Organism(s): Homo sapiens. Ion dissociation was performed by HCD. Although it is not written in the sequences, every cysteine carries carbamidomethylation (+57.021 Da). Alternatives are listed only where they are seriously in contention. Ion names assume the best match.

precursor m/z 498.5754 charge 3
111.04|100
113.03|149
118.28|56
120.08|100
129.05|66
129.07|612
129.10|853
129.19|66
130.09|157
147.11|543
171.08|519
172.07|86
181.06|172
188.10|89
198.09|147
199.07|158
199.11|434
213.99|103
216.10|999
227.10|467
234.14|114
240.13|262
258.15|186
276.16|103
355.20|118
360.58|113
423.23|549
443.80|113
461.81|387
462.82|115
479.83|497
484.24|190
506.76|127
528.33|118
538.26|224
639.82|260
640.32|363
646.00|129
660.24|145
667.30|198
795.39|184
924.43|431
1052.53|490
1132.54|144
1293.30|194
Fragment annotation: y1 +K (147.11), y2 +E (276.16), y3 +F (423.23), y4 +D (538.26), y5 +E (667.30), y6 +K (795.39), y7 +E (924.43), y8 +K (1052.53), y10²⁺ +PE (639.82), b2 +TN (216.10), y1-H2O (129.10), y1-NH3 (130.09), y2-H2O (258.15), b2-H2O (198.09), b2-NH3 (199.07), a2 (188.10), int(PE-CO) (199.11), int(PE) (227.10), int(PEK) (355.20), int(PEKE) (484.24), imm. F (120.08), y10²⁺+i (640.32)
Leading candidate: TNPEKEKEDFEK (confidence 0.99)
Modifications: none
Precursor mass error: -0.1 ppm
Intensity explained: 62%
Bond coverage: 9 of 11
Protein match: Bifunctional glutamate/proline--tRNA ligase (EPRS1, P07814)
Taxon: Homo sapiens
Neutral mass: 1492.704 Da